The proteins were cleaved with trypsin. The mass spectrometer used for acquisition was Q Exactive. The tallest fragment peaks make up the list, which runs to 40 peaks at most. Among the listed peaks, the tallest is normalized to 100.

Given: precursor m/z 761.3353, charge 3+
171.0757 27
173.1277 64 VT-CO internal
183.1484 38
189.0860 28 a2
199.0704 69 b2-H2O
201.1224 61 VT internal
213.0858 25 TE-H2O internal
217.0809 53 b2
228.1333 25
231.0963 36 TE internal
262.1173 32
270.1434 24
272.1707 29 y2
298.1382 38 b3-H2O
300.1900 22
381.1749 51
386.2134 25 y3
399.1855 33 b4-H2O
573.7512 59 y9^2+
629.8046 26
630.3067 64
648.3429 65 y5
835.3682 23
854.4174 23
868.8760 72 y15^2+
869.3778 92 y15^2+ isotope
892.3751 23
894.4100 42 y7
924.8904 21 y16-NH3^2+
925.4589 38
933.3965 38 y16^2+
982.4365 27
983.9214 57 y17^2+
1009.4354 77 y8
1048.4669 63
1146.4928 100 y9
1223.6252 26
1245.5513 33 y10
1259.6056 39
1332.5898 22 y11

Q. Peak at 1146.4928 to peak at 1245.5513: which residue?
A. The spacing of 99.0585 matches valine (V), whose residue mass is 99.0684.

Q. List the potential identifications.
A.
- ESVTESESTSVHDMDYVNPR, 0.99

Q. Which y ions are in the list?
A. y2, y3, y5, y7, y8, y9, y10, y11, y15, y16 and y17.